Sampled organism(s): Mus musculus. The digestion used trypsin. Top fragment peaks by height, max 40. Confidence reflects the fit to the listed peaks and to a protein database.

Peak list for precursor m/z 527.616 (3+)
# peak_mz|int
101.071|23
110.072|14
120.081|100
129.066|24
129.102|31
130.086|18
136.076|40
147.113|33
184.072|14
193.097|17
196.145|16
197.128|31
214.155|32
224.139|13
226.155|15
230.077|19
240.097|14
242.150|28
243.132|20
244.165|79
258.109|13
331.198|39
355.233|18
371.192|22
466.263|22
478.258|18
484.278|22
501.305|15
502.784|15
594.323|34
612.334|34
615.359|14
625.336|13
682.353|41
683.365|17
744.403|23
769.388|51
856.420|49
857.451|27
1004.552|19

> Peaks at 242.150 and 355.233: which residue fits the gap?
The step is 113.083; leucine or isoleucine (L/I) has residue mass 113.084 and matches it.

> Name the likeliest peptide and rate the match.
QIIEQLSSGFFSPK
How sure: very high
Close rivals: none close

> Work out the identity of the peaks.
y1	147.113
y2	244.165
y3	331.198
y5	625.336
y6	682.353
y7	769.388
y8	856.420
b2	242.150
b3	355.233
b4	484.278
b5	612.334
y1-H2O	129.102
y1-NH3	130.086
y2-H2O	226.155
b2-H2O	224.139
b4-H2O	466.263
b5-H2O	594.323
a1	101.071
a2	214.155
int. EQ-H2O	240.097
int. IE	243.132
int. EQ	258.109
int. IEQ	371.192
immonium F	120.081

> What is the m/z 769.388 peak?
m/z 769.388 corresponds to y7, i.e. the last 7 residues (SGFFSPK), charge 1+.

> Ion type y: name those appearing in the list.
y1, y2, y3, y5, y6, y7 and y8.

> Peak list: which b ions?
b2, b3, b4 and b5.